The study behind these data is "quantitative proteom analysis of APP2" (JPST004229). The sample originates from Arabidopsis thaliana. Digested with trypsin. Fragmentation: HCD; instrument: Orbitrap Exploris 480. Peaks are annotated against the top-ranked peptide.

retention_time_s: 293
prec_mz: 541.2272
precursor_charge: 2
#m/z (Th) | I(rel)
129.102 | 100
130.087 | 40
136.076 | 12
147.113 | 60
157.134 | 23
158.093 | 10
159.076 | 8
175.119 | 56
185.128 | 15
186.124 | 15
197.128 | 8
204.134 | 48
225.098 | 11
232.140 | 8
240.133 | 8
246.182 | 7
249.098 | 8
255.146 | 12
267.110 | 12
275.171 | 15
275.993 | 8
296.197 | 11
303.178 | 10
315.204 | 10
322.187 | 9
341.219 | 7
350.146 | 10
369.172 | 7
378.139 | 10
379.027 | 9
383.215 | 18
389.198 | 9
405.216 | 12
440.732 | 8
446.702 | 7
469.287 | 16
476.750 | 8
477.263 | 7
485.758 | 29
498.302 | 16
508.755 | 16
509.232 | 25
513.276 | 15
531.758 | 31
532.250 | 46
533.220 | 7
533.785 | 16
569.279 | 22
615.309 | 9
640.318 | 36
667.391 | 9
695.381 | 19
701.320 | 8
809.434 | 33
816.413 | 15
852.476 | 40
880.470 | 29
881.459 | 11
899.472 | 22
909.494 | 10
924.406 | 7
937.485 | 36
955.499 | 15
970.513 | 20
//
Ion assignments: 158.093 y1-NH3; 175.119 y1; 378.139 b3-CH4SO; 383.215 y3; 446.702 y8²⁺; 509.232 p-CH4SO²⁺; 569.279 y5; 640.318 y6
Peptide: [+42.0106]-M[+15.9949]DHAADAHR
How sure: 0.90
Lower-ranked matches: nothing close
Elemental formula: C42H64N16O16S
Theoretical neutral mass: 1080.4407 Da
Intensity explained: 15%